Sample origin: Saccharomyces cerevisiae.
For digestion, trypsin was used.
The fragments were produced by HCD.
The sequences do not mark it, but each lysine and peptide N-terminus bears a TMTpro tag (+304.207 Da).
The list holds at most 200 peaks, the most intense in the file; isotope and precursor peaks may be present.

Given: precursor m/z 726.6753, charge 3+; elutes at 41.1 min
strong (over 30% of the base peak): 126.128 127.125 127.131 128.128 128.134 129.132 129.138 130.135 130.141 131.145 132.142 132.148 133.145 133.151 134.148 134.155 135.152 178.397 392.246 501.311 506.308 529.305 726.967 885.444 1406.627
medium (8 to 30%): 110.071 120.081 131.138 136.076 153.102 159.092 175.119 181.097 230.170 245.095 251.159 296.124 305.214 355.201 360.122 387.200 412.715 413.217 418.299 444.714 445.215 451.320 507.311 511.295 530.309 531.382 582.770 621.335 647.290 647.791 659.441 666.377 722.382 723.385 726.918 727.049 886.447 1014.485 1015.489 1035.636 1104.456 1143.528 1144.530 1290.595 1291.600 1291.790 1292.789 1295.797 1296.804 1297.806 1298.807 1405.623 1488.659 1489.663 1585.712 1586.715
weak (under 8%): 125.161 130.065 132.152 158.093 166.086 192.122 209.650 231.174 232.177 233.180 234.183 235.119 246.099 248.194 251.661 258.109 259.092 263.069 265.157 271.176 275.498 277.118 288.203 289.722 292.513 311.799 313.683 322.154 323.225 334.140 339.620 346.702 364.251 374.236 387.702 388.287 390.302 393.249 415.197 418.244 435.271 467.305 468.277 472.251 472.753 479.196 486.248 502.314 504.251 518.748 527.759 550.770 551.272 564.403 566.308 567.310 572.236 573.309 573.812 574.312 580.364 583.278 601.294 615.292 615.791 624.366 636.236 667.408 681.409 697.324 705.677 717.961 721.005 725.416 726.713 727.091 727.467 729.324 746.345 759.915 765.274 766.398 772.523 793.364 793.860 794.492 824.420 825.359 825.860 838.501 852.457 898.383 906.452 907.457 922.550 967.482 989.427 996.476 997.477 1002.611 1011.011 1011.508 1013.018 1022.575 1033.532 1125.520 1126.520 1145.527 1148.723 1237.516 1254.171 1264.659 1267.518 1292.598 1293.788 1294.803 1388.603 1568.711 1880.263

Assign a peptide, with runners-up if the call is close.
  SHPM(+15.99)DFEEYTDAFLR (confident, 99%)

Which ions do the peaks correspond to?
175.119: y(1), 288.203: y(2), 435.271: y(3), 506.308: y(4), 621.335: y(5), 722.382: y(6), 885.444: y(7), 1014.485: y(8), 1143.528: y(9), 1290.595: y(10), 1405.623: y(11), 825.359: y(13)^2, 392.246: b(1), 529.305: b(2), 265.157: b(2)^2, 313.683: b(3)^2, 387.200: b(4)^2, 444.714: b(5)^2, 582.770: b(7)^2, 647.290: b(8)^2, 158.093: y(1)-NH3, 271.176: y(2)-NH3, 418.244: y(3)-NH3, 996.476: y(8)-H2O, 1125.520: y(9)-H2O, 1388.603: y(11)-NH3, 1488.659: y(12)-CH4SO, 1585.712: y(13)-CH4SO, 793.364: y(13)-CH4SO^2, 511.295: b(2)-H2O, 824.420: b(5)-CH4SO, 364.251: a(1), 501.311: a(2), 721.005: p-NH3^3, 235.119: internal-HP, 245.095: internal-PM(+15.99), 259.092: internal-EE, 263.069: internal-M(+15.99)D, 277.118: internal-FE, 334.140: internal-DAF, 360.122: internal-PM(+15.99)D, 636.236: internal-PM(+15.99)DFE, 765.274: internal-PM(+15.99)DFEE, 110.071: immonium H, 120.081: immonium F, 136.076: immonium Y, 305.214: cleaved tag, 126.128: reporter, 127.125: reporter, 127.131: reporter, 128.128: reporter, 128.134: reporter, 129.132: reporter, 129.138: reporter, 130.135: reporter, 130.141: reporter, 131.138: reporter, 131.145: reporter, 132.142: reporter, 132.148: reporter, 132.152: reporter, 133.145: reporter, 133.151: reporter, 134.148: reporter, 134.155: reporter, 135.152: reporter, 246.099: internal-PM(+15.99)+i, 387.702: b(4)^2+i, 393.249: b(1)+i, 445.215: b(5)^2+i, 502.314: a(2)+i, 507.311: y(4)+i, 530.309: b(2)+i, 647.791: b(8)^2+i, 723.385: y(6)+i, 825.860: y(13)^2+i, 886.447: y(7)+i, 1015.489: y(8)+i, 1126.520: y(9)-H2O+i, 1144.530: y(9)+i, 1145.527: y(9)+2i, 1291.600: y(10)+i, 1292.598: y(10)+2i, 1406.627: y(11)+i, 1489.663: y(12)-CH4SO+i, 1586.715: y(13)-CH4SO+i

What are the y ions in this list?
y1, y2, y3, y4, y5, y6, y7, y8, y9, y10, y11 and y13.

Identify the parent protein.
Transcriptional regulatory protein SAP30 (SAP30, P38429), residues 99 to 113.

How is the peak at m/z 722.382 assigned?
Ion y(6) is the peak at m/z 722.382: the last 6 residues (TDAFLR), charge 1+.